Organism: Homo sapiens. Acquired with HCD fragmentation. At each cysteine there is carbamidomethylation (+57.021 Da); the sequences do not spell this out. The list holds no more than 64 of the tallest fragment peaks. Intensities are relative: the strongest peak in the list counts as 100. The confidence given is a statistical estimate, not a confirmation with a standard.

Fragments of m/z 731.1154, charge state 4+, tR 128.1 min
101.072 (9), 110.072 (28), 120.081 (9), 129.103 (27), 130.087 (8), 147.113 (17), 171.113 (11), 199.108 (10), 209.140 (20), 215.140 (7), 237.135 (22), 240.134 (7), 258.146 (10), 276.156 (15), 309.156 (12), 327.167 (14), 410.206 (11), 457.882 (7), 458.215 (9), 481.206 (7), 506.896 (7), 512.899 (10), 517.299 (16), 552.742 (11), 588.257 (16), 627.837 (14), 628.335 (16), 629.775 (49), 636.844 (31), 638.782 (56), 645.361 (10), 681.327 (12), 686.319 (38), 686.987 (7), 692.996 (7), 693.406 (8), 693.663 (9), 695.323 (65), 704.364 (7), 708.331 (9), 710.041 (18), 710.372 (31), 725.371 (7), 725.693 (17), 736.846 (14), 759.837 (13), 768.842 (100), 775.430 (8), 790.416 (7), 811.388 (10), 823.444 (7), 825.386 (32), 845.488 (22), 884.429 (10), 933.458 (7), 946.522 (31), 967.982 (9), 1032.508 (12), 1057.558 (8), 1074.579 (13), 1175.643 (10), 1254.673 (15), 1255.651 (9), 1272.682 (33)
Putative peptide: HVEDAGVHSGDATLM(ox)LPTQTISQGAIEK (very strong)
Mods: oxidation on M15 | Formula: C123H201N35O45S | Cleavages seen: 16 of 27 | Source protein: Carbamoyl-phosphate synthase [ammonia], mitochondrial (CPS1, P31327) | Location: 1195-1222 | Precursor neutral mass: 2920.432 Da
Ions assigned: 101.07 immonium Q; 110.07 immonium H; 129.10 y_1-H2O; 130.09 y_1-NH3; 147.11 y_1; 171.11 internal PT-CO; 199.11 internal PT; 209.14 a_2; 215.14 internal TL; 237.14 b_2; 258.15 y_2-H2O; 276.16 y_2; 309.16 internal PTQ-H2O; 327.17 internal PTQ; 481.21 b_4; 512.90 b_15^3+; 517.30 y_5; 552.74 b_11^2+; 588.26 b_12^2+; 627.84 y_12-H2O^2+; 628.34 y_6-NH3; 629.78 b_13-H2O^2+; 636.84 y_12^2+; 638.78 b_13^2+; 645.36 y_6; 686.32 b_14-H2O^2+; 693.00 b_20^3+; 695.32 b_14^2+; 708.33 b_7; 759.84 b_15-H2O^2+; 768.84 b_15^2+; 823.44 y_15^2+; 825.39 b_16^2+; 946.52 y_9; 1057.56 y_10-NH3; 1074.58 y_10; 1254.67 y_12-H2O; 1255.65 y_12-NH3; 1272.68 y_12